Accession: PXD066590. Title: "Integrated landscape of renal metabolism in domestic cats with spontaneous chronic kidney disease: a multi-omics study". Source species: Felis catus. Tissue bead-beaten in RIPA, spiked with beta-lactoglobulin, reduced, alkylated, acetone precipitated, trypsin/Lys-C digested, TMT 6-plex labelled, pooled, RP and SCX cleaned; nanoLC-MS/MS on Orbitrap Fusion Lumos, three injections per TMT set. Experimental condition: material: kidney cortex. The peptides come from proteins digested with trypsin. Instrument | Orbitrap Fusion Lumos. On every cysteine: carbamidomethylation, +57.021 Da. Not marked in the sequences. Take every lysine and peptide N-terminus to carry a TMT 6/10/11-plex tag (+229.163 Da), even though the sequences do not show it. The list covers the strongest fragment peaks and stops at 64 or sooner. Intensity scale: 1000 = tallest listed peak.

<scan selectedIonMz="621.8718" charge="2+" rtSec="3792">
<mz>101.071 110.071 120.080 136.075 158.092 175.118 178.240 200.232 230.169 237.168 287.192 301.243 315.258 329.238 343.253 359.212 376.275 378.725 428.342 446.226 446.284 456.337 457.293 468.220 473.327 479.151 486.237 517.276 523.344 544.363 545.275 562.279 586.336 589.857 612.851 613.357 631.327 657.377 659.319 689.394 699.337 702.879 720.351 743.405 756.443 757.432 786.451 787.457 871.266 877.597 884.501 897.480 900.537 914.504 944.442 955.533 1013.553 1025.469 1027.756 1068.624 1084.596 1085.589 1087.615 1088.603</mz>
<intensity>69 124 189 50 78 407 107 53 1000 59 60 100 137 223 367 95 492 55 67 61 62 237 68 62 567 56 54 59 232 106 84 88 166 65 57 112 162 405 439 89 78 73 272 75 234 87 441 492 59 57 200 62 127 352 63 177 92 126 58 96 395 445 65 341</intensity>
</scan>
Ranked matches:
1. VQEAVQALR [very strong, 99%]
Error: -0.3 ppm
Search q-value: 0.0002
Observed mass: 1241.729 Da
Order taken from the database: none
Ions assigned: y1 at 175.12, y7 at 786.45, y8 at 914.50, b1 at 329.24, b2 at 457.29, b3 at 586.34, b4 at 657.38, b5 at 756.44, b6 at 884.50, b7 at 955.53, b8 at 1068.62, y1-NH3 at 158.09, y8-NH3 at 897.48, a1 at 301.24, prec-NH3++ at 613.36, Imm-Q at 101.07, intact tag at 230.17